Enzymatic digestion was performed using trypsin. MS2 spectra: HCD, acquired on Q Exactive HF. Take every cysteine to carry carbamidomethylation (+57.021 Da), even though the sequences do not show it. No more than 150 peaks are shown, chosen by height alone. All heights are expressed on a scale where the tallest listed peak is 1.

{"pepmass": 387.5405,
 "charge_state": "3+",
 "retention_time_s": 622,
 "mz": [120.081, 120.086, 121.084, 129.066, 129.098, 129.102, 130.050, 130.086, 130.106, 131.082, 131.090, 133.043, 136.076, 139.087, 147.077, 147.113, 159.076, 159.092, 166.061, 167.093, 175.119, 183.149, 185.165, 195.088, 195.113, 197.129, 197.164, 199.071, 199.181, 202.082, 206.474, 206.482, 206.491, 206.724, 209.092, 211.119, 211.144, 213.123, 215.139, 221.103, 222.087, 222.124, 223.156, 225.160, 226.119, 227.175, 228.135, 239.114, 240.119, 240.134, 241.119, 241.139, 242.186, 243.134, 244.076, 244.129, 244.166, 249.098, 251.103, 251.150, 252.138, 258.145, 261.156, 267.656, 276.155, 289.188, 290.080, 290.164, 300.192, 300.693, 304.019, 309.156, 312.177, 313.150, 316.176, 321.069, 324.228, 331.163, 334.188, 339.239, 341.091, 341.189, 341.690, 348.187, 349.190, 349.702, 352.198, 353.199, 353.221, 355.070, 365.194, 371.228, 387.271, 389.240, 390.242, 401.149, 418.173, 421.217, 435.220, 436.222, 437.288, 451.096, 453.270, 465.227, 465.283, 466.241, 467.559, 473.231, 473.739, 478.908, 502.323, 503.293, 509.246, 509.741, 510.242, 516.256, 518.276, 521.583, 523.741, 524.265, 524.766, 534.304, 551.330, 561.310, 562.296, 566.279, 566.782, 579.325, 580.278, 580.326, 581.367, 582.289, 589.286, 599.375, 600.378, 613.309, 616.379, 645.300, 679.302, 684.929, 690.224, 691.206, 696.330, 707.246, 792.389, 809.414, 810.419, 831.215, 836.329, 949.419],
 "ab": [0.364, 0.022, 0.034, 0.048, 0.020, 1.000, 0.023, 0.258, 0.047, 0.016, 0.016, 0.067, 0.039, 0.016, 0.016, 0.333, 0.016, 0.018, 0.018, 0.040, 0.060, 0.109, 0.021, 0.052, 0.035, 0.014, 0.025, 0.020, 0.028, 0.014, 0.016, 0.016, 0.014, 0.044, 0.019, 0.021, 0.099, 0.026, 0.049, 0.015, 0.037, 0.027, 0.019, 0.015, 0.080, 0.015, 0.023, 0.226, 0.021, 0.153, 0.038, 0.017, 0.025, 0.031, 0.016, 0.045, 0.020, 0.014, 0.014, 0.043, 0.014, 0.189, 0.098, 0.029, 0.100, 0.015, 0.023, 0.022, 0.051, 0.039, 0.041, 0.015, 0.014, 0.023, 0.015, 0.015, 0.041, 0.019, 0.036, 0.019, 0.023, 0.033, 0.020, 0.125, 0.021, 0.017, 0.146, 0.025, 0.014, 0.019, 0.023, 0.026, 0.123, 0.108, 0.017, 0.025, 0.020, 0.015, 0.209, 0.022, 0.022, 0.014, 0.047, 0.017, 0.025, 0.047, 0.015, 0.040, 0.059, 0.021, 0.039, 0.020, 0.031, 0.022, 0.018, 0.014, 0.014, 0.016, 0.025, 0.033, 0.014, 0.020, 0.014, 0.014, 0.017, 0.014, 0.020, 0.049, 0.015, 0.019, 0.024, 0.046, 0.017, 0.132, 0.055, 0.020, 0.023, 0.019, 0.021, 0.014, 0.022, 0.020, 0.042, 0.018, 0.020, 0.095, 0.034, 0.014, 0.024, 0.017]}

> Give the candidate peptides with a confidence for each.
{"LTHLNFSSNK": "confident, 99%"}

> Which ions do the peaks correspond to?
y1 = 147.113; y2 = 261.156; y2++ = 131.082; y3 = 348.187; y4 = 435.220; y5 = 582.289; y6 = 696.330; y7 = 809.414; y8++ = 473.739; y9++ = 524.265; b2 = 215.139; b3 = 352.198; b4 = 465.283; b5 = 579.325; b5++ = 290.164; y1-H2O = 129.102; y1-NH3 = 130.086; y2-NH3 = 244.129; y3-NH3 = 331.163; y6-NH3 = 679.302; y7-NH3 = 792.389; y8-NH3++ = 465.227; b2-H2O = 197.129; b3-H2O = 334.188; b5-H2O = 561.310; b5-NH3 = 562.296; a4 = 437.288; a5 = 551.330; internal HLN = 365.194; internal THLN = 466.241; immonium F = 120.081; immonium F M+1 = 121.084; y1-H2O M+1 = 130.106; y1-NH3 M+1 = 131.090; y3 M+1 = 349.190; b3 M+1 = 353.199; y4 M+1 = 436.222; y9++ M+1 = 524.766; b5 M+1 = 580.326; y7 M+1 = 810.419
Probably co-isolated: LKECCEKPLLEK, charge 4, m/z 387.46; its peaks: b2 = 242.186; y2 = 276.155; b3 = 371.228; y3 = 389.240; y4 = 502.323; y5 = 599.375